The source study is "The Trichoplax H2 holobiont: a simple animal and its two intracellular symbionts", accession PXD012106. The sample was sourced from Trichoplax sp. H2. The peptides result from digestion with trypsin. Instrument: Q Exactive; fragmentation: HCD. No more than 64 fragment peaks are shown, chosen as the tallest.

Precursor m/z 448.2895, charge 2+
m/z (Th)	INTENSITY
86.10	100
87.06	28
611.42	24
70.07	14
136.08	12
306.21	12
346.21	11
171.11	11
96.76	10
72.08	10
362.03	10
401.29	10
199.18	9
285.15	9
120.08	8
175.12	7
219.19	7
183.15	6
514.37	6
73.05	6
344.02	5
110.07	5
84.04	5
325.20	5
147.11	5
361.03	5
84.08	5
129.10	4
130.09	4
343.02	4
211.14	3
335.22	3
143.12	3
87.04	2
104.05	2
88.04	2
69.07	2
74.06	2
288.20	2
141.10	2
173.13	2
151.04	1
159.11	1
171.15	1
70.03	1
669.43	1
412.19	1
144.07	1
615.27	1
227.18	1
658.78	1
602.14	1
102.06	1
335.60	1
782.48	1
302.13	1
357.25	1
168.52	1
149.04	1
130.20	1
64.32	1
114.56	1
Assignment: LGNPILLR
Confidence: confident, 99%
Mods: none
Cleavages seen: 7 of 7
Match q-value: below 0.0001
Measured neutral mass: 894.564 Da
Order not fixed by the main ion series: none
Fragment ions:
m/z 70.07: Imm-P
m/z 86.10: Imm-L/I
m/z 87.06: Imm-N
m/z 143.12: a(2)
m/z 171.11: b(2)
m/z 175.12: y(1)
m/z 183.15: internal PI-CO
m/z 199.18: internal IL-CO
m/z 211.14: internal PI
m/z 227.18: internal IL
m/z 285.15: b(3)
m/z 288.20: y(2)
m/z 306.21: y(5)++
m/z 401.29: y(3)
m/z 514.37: y(4)
m/z 611.42: y(5)
m/z 782.48: y(7)